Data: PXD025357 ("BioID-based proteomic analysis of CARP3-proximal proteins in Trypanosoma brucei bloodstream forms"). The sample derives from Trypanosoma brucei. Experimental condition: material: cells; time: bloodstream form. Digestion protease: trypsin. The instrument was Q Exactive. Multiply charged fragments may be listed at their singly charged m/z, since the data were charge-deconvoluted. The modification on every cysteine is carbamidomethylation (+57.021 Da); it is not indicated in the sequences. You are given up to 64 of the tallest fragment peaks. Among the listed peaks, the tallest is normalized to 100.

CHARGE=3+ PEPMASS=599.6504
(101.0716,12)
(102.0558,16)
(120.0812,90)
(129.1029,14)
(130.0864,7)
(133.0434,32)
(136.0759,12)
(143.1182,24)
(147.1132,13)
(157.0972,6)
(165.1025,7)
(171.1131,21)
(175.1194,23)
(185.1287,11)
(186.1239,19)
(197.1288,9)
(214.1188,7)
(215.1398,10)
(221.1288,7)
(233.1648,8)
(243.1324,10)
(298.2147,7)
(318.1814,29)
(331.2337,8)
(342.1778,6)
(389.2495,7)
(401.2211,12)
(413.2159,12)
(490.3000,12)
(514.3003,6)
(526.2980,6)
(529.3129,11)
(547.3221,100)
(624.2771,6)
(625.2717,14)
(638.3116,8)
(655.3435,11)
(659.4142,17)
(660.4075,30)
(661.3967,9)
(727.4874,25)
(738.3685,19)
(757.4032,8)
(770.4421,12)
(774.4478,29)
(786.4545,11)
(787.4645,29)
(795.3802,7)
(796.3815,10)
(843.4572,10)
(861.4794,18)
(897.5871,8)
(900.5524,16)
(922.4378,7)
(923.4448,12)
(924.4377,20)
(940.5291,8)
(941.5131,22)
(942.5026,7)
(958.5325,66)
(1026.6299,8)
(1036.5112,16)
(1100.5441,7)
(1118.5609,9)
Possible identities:
1) LGFLTFCPSNLGTTIR (confidence 99%)
PTMs: only the fixed ones
Error: +0.2 ppm
Bond coverage: 11 of 15
Measured neutral mass: 1795.929 Da
Fragment assignments:
| m/z | ion |
|---|---|
| 120.0812 | imm(F) |
| 133.0434 | imm(C(cam)) |
| 143.1182 | a2 |
| 171.1131 | b2 |
| 175.1194 | y1 |
| 186.1239 | y3-18(2+) |
| 197.1288 | int LT-18 |
| 215.1398 | int LT |
| 318.1814 | b3 |
| 389.2495 | y3 |
| 490.3000 | y4 |
| 514.3003 | b5-18 |
| 529.3129 | y5-18 |
| 547.3221 | y5 |
| 660.4075 | y6 |
| 774.4478 | y7 |
| 861.4794 | y8 |
| 940.5291 | y9-18 |
| 941.5131 | y9-17 |
| 958.5325 | y9 |
| 1100.5441 | y10-18 |
| 1118.5609 | y10 |